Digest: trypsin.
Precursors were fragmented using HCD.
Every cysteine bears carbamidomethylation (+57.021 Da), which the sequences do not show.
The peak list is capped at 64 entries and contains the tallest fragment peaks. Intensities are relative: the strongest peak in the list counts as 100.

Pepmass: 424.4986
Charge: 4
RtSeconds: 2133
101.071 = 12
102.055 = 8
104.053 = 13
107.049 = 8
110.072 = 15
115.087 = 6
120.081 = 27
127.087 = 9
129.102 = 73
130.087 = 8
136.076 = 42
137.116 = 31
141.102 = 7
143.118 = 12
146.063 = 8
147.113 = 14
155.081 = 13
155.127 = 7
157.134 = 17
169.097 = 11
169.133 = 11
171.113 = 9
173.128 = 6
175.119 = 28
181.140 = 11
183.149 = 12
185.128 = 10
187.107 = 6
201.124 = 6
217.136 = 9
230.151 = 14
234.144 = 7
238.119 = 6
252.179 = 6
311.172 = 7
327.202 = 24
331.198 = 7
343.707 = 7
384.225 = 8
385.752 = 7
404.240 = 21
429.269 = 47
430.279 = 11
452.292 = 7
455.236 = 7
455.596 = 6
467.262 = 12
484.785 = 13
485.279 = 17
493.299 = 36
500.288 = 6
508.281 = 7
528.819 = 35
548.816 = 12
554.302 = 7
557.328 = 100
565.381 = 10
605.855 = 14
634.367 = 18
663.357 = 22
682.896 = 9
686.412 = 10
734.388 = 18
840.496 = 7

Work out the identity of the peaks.
  175.119 y1
  430.279 y4
  385.752 y7(2+)
  429.269 y8(2+)
  493.299 y9(2+)
  528.819 y10(2+)
  557.328 y11(2+)
  605.855 y12(2+)
  404.240 y12(3+)
  634.367 y13(2+)
  682.896 y14(2+)
  455.596 y14(3+)
  230.151 b2
  331.198 b3
  484.785 y9-NH3(2+)
  548.816 y11-NH3(2+)
  467.262 b5-H2O
  311.172 b7-H2O(2+)
  127.087 int. PG-CO
  155.081 int. PG
  157.134 int. AL-CO
  185.128 int. AL
  327.202 int. KTP
  384.225 int. KTPG
  101.071 imm. Q

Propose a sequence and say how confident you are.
{"TKTPGPGAQSALRALAR": "near certain"}

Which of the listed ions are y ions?
y1, y4, y7, y8, y9, y10, y11, y12, y13 and y14.

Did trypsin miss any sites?
2, located after K2 and R13.